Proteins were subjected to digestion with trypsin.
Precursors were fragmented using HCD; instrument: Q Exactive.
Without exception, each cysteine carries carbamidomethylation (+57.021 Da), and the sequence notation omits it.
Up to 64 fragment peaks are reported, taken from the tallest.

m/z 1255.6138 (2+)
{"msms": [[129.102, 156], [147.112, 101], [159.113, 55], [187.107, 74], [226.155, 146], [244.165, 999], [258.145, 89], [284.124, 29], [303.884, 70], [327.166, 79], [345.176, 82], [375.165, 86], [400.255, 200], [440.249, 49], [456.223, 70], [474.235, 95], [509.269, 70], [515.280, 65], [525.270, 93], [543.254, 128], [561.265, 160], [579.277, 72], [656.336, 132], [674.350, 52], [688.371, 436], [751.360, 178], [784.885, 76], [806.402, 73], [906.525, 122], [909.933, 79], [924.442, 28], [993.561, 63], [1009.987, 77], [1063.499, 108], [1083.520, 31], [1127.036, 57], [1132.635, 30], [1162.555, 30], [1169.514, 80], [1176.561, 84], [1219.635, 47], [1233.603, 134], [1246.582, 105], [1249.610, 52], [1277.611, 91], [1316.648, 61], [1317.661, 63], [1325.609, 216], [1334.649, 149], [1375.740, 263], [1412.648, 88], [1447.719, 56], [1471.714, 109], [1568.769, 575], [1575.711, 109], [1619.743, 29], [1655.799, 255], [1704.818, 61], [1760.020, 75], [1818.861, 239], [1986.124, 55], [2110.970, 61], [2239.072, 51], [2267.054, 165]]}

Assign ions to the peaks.
147.112 = y1 +K | 244.165 = y2 +P | 400.255 = y4 +GV | 515.280 = y5 +D | 806.402 = y7 +YQ | 1063.499 = y9 +QE | 1233.603 = y11 +GI | 1471.714 = y13 +HT | 1568.769 = y14 +P | 784.885 = y14++ | 1655.799 = y15 +S | 1818.861 = y16 +Y | 909.933 = y16++ | 1009.987 = y18++ +SI | 1083.520 = y19++ +F | 1127.036 = y20++ +S | 1162.555 = y21++ +A | 187.107 = b2 +SV | 258.145 = b3 +A | 345.176 = b4 +S | 579.277 = b6 +FS | 1176.561 = b11 | 1277.611 = b12 +T | 1447.719 = b14 +GI | 1704.818 = b16 +QE | 2110.970 = b19 +YQD | 2267.054 = b21 +GV | 129.102 = y1-H2O | 226.155 = y2-H2O | 327.166 = b4-H2O | 474.235 = b5-H2O | 561.265 = b6-H2O | 674.350 = b7-H2O | 924.442 = b9-H2O | 159.113 = a2 | 1249.610 = a12 | 2239.072 = a21

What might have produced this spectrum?
SVASFSIYSPHTGIQEYQDGVPK
Certainty: confident

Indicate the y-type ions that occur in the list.
y1, y2, y4, y5, y7, y9, y11, y13, y14, y15, y16, y18, y19, y20 and y21.

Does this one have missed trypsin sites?
Missed sites: 0.

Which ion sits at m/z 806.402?
That's y7 at m/z 806.402, in other words the last 7 residues (YQDGVPK), charge 1+.

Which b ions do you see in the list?
b2, b3, b4, b6, b11, b12, b14, b16, b19 and b21.